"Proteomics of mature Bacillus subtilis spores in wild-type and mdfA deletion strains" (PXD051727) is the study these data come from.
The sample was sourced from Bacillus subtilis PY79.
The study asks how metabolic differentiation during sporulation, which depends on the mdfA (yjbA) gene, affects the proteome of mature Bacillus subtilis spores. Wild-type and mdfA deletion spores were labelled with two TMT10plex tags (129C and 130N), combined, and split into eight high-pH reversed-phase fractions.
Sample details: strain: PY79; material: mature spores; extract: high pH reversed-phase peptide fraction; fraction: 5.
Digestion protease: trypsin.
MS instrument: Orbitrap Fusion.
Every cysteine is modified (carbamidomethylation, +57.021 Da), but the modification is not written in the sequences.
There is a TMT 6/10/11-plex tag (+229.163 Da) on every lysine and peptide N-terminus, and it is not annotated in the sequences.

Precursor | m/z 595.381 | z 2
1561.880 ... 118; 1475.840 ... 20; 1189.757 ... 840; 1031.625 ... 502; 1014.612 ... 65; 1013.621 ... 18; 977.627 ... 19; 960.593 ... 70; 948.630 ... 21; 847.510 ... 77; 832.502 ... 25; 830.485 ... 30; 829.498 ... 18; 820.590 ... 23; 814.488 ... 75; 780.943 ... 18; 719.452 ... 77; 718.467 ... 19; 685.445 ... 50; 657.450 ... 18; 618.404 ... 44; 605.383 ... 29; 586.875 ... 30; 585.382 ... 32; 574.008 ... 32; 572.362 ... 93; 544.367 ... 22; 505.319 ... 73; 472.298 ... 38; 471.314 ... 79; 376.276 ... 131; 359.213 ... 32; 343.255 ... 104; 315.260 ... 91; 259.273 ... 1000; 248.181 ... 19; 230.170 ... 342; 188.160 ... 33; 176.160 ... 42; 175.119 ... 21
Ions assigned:
230.17 cleaved tag
359.21 b1+
376.28 y1+
472.30 b2+
585.38 b3+
586.88 precursor-NH3++
605.38 y4+
718.47 y5+
814.49 b6+
1189.76 precursor+
Ranked matches:
* ELISAAK [very likely]
PTMs: only the fixed ones
Intensity explained: 36%
Cleavages seen: 4 of 6
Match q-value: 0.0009
Taxon: Bacillus subtilis
Precursor neutral mass: 1188.747 Da
Stretches of unproven order: S4-A6